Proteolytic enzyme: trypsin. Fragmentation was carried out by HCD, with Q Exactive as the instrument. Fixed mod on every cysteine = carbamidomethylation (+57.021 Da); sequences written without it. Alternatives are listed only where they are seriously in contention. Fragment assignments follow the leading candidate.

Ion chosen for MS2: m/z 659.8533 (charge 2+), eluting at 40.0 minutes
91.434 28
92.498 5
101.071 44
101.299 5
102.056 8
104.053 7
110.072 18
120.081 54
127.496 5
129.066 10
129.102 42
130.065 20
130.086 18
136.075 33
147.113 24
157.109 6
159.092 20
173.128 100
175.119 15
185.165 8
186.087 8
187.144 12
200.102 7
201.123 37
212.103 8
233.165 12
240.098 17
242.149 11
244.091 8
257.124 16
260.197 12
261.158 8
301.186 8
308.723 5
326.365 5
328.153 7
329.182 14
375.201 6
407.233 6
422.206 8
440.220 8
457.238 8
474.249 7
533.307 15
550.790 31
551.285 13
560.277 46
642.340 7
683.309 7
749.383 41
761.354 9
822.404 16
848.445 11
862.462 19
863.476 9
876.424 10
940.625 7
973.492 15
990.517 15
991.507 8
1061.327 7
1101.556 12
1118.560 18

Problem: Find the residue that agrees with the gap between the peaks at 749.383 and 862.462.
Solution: The peaks are 113.079 apart, matching leucine or isoleucine (L/I) with residue mass 113.084.

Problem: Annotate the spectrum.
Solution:
y1 147.113
y2 260.197
y4 533.307
y6 749.383
y7 862.462
y8 990.517
b2 201.123
b3 329.182
b4 457.238
y1-H2O 129.102
y1-NH3 130.086
y8-NH3 973.492
y9-NH3 1101.556
y9-H2O++ 550.790
y9-NH3++ 551.285
a2 173.128
a3 301.186
int. IQ 242.149
int. QQ 257.124
imm. Q 101.071
imm. E 102.056
imm. W 159.092

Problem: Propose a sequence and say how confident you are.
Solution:
#1 SIQQLSESWLK	0.99

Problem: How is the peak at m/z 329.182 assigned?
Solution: At m/z 329.182: b3, corresponding to the first 3 residues (SIQ), charge 1+.